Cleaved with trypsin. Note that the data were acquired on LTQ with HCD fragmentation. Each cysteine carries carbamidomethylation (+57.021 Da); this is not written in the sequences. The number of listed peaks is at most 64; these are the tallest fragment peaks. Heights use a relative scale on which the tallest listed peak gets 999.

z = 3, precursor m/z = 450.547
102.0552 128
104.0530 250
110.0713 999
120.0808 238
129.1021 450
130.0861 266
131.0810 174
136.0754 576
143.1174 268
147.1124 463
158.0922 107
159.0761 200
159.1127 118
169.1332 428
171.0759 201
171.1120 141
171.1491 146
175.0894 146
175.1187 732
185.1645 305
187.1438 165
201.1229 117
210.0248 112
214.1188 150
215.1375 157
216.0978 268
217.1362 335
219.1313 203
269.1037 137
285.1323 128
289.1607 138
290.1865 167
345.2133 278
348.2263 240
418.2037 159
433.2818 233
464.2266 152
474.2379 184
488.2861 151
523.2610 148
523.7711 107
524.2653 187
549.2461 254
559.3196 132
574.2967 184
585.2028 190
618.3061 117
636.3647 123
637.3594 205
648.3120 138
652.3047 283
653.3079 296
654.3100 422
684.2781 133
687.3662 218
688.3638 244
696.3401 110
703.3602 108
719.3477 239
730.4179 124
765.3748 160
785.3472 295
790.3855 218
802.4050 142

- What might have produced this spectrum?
  1) TGTYHAAVMENR: 0.99

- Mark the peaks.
  imm H (110.0713), y1 (175.1187), imm Y (136.0754), y4 (549.2461), imm M (104.0530), y6 (719.3477), y7 (790.3855), b2 (159.0761), a2 (131.0810), y3 (418.2037), y8++ (464.2266), y5 (648.3120), y2 (289.1607), imm E (102.0552), y1-NH3 (158.0922)

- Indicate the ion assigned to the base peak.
  mz=110.0713; ion=imm H; description=the immonium ion of histidine